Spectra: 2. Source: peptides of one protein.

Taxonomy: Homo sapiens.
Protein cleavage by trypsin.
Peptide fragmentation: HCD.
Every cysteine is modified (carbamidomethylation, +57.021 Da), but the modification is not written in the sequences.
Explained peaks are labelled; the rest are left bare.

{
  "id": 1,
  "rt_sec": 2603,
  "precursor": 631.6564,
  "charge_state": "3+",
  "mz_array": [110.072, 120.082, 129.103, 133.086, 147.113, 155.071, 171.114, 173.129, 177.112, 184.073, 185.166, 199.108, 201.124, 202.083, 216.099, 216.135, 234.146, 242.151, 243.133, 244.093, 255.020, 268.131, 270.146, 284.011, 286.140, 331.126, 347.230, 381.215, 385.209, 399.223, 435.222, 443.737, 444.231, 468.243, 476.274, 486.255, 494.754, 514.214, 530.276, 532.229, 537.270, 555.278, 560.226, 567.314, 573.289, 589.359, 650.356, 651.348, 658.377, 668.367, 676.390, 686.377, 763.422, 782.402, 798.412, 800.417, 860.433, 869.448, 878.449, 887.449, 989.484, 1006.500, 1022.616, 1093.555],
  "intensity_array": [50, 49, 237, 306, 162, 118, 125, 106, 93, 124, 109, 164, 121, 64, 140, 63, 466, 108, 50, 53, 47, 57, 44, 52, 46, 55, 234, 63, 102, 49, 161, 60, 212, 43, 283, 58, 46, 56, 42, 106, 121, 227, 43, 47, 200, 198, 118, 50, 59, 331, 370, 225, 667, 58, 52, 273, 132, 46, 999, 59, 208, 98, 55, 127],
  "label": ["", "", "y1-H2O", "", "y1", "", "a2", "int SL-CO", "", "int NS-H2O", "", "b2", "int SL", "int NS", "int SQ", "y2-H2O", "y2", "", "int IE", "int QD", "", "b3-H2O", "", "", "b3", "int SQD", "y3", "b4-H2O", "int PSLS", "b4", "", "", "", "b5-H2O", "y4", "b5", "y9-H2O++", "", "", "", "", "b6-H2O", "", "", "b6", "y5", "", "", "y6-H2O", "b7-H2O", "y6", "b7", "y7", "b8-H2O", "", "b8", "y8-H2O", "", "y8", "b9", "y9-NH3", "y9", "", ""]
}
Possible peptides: {"TPSLSSLNSQDSSIEISK": "98%"}

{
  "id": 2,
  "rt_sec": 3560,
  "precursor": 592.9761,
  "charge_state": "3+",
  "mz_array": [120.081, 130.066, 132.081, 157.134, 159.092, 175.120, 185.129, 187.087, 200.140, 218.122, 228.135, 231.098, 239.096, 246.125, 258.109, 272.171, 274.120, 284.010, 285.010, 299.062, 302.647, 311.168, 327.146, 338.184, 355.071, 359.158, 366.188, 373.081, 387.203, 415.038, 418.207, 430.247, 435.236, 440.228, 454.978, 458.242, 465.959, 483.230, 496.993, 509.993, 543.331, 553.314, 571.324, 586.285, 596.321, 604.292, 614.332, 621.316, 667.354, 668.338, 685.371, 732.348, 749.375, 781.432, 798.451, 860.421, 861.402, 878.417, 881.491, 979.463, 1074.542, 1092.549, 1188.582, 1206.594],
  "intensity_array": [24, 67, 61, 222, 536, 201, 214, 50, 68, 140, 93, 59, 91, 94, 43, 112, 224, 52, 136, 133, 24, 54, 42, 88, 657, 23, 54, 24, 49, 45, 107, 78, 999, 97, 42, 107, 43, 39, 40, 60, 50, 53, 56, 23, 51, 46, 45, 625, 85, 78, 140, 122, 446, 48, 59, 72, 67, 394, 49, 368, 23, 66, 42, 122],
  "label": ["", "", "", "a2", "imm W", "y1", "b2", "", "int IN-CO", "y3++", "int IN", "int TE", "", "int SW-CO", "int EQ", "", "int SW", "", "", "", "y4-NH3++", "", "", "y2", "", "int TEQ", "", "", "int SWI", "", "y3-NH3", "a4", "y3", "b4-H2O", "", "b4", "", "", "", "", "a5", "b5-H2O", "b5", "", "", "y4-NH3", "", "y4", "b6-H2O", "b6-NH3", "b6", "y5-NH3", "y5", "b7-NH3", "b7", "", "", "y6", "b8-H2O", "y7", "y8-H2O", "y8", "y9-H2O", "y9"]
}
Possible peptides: {"LASWINLTEQWPYR": "99%"}

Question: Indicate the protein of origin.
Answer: Kinase D-interacting substrate of 220 kDa (KIDINS220, Q9ULH0).